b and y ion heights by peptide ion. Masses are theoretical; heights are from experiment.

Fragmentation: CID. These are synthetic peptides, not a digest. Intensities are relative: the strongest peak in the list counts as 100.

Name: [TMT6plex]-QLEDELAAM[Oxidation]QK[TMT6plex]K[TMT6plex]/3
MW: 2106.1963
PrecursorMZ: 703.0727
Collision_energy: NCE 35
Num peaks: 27
358.229 49 b1
367.270 11 y2^2
376.276 33 y1
431.300 20 y3^2
471.313 27 b2
504.817 18 y4^2
540.336 22 y5^2
575.855 20 y6^2
600.355 73 b3
632.397 33 y7^2
696.918 11 y8^2
715.382 100 b4
733.534 18 y2
754.431 22 y9^2
818.953 36 y10^2
844.425 69 b5
861.592 22 y3
866.471 38 b11^2
875.495 82 y11^2
957.509 31 b6
1008.628 4 y4
1028.546 29 b7
1079.665 7 y5
1099.583 22 b8
1150.702 4 y6
1246.619 9 b9
1374.677 2 b10

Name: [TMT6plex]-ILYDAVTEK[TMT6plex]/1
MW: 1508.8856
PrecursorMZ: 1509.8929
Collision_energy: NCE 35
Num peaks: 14
456.338 7 b2
505.318 10 y2
606.366 36 y3
619.402 12 b3
705.434 13 y4
734.429 99 b4
776.472 100 y5
805.466 55 b5
891.498 20 y6
904.534 78 b6
1005.582 32 b7
1054.562 26 y7
1134.624 50 b8
1167.646 50 y8

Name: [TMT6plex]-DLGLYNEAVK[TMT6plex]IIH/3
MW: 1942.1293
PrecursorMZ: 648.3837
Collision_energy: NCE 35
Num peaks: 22
269.161 5 y2
345.197 1 b1
370.255 1 y4^2
382.245 3 y3
419.789 2 y5^2
455.308 3 y6^2
458.281 2 b2
515.303 7 b3
519.829 1 y7^2
576.851 1 y8^2
628.387 17 b4
739.503 8 y4
781.453 57 b10^2
791.450 13 b5
799.977 1 y12^2
838.571 86 y5
894.537 100 b12^2
905.493 4 b6
909.608 3 y6
1034.536 4 b7
1105.573 3 b8
1204.641 1 b9